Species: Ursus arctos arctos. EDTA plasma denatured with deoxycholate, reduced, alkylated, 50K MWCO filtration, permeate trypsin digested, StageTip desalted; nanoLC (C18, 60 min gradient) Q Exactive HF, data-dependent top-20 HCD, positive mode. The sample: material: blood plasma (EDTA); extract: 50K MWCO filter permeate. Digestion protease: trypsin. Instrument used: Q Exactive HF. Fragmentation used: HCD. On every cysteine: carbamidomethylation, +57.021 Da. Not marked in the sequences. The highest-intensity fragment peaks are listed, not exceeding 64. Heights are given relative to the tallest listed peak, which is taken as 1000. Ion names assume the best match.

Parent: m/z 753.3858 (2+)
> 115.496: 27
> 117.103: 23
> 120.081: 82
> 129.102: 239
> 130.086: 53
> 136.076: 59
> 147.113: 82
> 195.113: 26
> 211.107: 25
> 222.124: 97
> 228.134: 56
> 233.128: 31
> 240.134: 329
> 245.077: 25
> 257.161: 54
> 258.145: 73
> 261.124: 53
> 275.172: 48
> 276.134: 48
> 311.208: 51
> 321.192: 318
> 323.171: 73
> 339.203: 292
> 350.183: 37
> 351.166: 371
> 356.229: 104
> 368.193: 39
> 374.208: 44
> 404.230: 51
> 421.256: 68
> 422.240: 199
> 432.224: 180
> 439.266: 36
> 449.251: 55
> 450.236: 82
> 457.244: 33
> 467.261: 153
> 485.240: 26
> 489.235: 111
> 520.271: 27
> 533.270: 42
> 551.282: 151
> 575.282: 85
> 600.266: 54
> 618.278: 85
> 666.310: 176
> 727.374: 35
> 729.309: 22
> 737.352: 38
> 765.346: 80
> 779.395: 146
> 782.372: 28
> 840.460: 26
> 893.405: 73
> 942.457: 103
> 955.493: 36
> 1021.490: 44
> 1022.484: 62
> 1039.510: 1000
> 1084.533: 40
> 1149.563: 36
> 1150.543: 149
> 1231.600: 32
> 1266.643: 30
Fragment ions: {"120.081": "immonium F", "129.102": "y1-H2O", "130.086": "y1-NH3", "136.076": "immonium Y", "147.113": "y1", "222.124": "b2-H2O", "228.134": "int VQ", "233.128": "int PY-CO", "240.134": "b2", "245.077": "int DE", "257.161": "y2-H2O", "258.145": "y2-NH3", "261.124": "int PY", "275.172": "y2", "276.134": "int FQ", "311.208": "a3", "321.192": "b3-H2O", "339.203": "b3", "356.229": "int KVQ", "374.208": "int PYL", "404.230": "y3-H2O", "422.240": "y3", "439.266": "a4", "449.251": "b4-H2O", "450.236": "b4-NH3", "467.261": "b4", "489.235": "int PYLD", "533.270": "y4-H2O", "551.282": "y4", "575.282": "y9-H2O 2+", "618.278": "int PYLDE", "666.310": "y5", "727.374": "b6", "765.346": "int PYLDEF", "779.395": "y6", "840.460": "b7", "942.457": "y7", "955.493": "b8", "1021.490": "y8-H2O", "1022.484": "y8-NH3", "1039.510": "y8", "1084.533": "b9", "1149.563": "y9-H2O", "1150.543": "y9-NH3", "1231.600": "b10", "1266.643": "y10"}
Ranked matches:
1) (-17.03)-QKVQPYLDEFQK, probability 0.99
PTMs: cyclisation to pyroglutamate on the N-terminus; Precursor error: +0.6 ppm; Explained intensity: 82%; Backbone bonds with an ion: 10 of 11; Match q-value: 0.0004; Observed mass: 1504.757 Da